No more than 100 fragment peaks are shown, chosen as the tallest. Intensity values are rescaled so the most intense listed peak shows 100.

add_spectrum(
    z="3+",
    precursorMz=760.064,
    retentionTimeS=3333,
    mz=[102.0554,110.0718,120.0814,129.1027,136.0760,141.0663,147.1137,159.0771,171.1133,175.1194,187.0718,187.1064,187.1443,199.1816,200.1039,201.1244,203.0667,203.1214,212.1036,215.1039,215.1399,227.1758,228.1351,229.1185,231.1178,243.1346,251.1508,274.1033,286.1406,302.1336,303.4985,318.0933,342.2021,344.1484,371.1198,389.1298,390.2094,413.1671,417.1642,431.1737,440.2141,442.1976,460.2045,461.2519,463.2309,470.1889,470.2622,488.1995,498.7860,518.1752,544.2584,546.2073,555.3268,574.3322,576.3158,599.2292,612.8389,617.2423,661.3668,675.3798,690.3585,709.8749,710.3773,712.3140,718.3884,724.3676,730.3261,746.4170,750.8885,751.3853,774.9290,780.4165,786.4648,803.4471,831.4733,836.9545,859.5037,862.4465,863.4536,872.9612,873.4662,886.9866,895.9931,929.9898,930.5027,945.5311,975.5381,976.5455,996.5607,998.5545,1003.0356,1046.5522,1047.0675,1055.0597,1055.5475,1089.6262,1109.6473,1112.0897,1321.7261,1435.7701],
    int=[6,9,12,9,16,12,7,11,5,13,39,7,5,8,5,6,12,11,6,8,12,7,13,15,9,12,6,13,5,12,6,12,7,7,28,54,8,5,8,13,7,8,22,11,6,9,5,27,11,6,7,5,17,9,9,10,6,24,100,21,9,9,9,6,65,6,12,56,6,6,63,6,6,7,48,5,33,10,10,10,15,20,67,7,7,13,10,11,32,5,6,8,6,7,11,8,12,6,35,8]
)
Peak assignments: 175.1194 -> y1 +R; 390.2094 -> y4 +SGA; 461.2519 -> y5 +A; 574.3322 -> y6 +L; 675.3798 -> y7 +T; 746.4170 -> y8 +A; 859.5037 -> y9 +I; 996.5607 -> y10 +H; 498.7860 -> y10²⁺; 1109.6473 -> y11 +L; 555.3268 -> y11²⁺; 612.8389 -> y12²⁺ +D; 1321.7261 -> y13 +P; 661.3668 -> y13²⁺; 1435.7701 -> y14 +N; 718.3884 -> y14²⁺; 774.9290 -> y15²⁺ +L; 831.4733 -> y16²⁺ +I; 895.9931 -> y17²⁺ +E; 945.5311 -> y18²⁺ +V; 1003.0356 -> y19²⁺ +D; 1046.5522 -> y20²⁺ +S; 187.0718 -> b2 +AD; 274.1033 -> b3 +S; 389.1298 -> b4 +D; 488.1995 -> b5 +V; 617.2423 -> b6 +E; 730.3261 -> b7 +I; 709.8749 -> y14-NH3²⁺; 886.9866 -> y17-H2O²⁺; 371.1198 -> b4-H2O; 470.1889 -> b5-H2O; 599.2292 -> b6-H2O; 712.3140 -> b7-H2O; 159.0771 -> a2; 460.2045 -> a5; 187.1064 -> int. DV-CO; 187.1443 -> int. TL-CO; 199.1816 -> int. IL-CO; 201.1244 -> int. VE-CO; 203.0667 -> int. DS; 212.1036 -> int. NP; 215.1039 -> int. DV; 215.1399 -> int. TL; 227.1758 -> int. IL; 228.1351 -> int. LN; 229.1185 -> int. VE; 243.1346 -> int. EI; 251.1508 -> int. LH; 302.1336 -> int. SDV; 318.0933 -> int. DSD; 342.2021 -> int. VEI; 344.1484 -> int. DVE; 417.1642 -> int. DSDV; 440.2141 -> int. LNPD; 463.2309 -> int. PDLH; 470.2622 -> int. EILN; 576.3158 -> int. PDLHI; 102.0554 -> E immonium; 110.0718 -> H immonium; 710.3773 -> y14-NH3²⁺ 13C
ID: ADSDVEILNPDLHIATLASGAR
How sure: 0.99
Modifications: none
Chemical formula: C97H160N28O35
Calculated mass: 2277.1601 Da
Bond coverage: 18 of 21
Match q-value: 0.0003
Precursor neutral mass: 2277.170 Da

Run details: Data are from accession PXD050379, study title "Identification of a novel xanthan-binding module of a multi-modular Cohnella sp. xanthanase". Taxon: Cohnella sp. Culture supernatants in LDS buffer, short NuPAGE run, in-gel trypsin digestion; nanoLC C18 110 min gradient on Q Exactive HF-X, positive DDA HCD; MaxQuant LFQ. Sample details: strain: 56 VKM B-36720; genome: JAZDQE000000000; material: culture supernatant (secretome); extract: in-gel tryptic digest. The protease here was trypsin. The peptide ions were fragmented by HCD.